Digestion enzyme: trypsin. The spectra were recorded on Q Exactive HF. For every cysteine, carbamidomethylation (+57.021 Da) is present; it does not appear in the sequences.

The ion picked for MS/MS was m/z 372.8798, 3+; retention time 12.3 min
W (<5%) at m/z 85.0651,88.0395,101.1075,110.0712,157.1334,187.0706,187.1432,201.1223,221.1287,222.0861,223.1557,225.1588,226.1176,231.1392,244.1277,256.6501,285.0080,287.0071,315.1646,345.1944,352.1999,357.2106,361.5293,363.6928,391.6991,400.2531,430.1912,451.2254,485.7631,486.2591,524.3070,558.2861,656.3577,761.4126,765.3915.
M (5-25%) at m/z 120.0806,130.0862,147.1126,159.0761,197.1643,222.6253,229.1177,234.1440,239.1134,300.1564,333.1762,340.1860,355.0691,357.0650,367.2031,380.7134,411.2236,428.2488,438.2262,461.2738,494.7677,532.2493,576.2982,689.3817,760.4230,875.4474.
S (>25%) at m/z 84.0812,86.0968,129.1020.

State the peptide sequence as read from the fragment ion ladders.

The precursor has m/z 372.8798 and charge 3+, which gives a neutral mass of 1115.618 Da.

y ladder (C-terminus first), start = water + proton (19.018):
y1 147.1126: +128.0948 = K
y? 333.1762: +186.0636 = possibly W, or A + D, or E + G (order not shown)
y? 461.2738: +128.0976 = K
y? 576.2982: +115.0244 = D
y? 689.3817: +113.0835 = L/I
y? 760.4230: +71.0413 = A
y? 875.4474: +115.0244 = D
From the final y ion to the whole peptide (MH+): 241.18 = possibly K + L/I (order not shown)

b series, N-terminal residue first, counted from a proton (1.007):
b? 357.2106: +356.2033 = a gap that this step does not resolve
b? 428.2488: +71.0382 = A
b? 656.3577: +228.1089 = possibly D + L/I, or E + V, or M + P (order not shown)

These steps get as far as [241.18 Da]DALDK[186.0636 Da]K, leaving the gaps open. Each L may be isoleucine.

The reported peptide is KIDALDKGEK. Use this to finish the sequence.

241.18 Da is KI, whose residues add up to 241.179.
186.0636 Da is GE, whose residues add up to 186.064.
Calculated mass 1115.619 Da; observed 1115.618 Da.

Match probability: 99%
Labelled peaks: 84.0812 (Imm-K-NH3), 86.0968 (Imm-L/I), 88.0395 (Imm-D), 101.1075 (a1), 129.1020 (y1-H2O), 130.0862 (y1-NH3), 147.1126 (y1), 159.0761 (int(DA-CO)), 187.0706 (int(DA)), 201.1223 (int(ID-CO)), 222.6253 (y4-NH3++), 225.1588 (b2-NH3), 229.1177 (int(ID)), 231.1392 (y4++), 244.1277 (int(DK)), 300.1564 (int(IDA)), 315.1646 (y3-H2O), 333.1762 (y3), 340.1860 (b3-NH3), 345.1944 (y6++), 357.2106 (b3), 367.2031 (parent-NH3+++), 380.7134 (y7++), 400.2531 (a4), 411.2236 (b4-NH3), 428.2488 (b4), 430.1912 (int(DKGE)), 438.2262 (y8++), 461.2738 (y4), 485.7631 (b9++), 486.2591 (y9-NH3++), 494.7677 (y9++), 524.3070 (b5-NH3), 558.2861 (y5-H2O), 576.2982 (y5), 656.3577 (b6), 689.3817 (y6), 760.4230 (y7), 875.4474 (y8)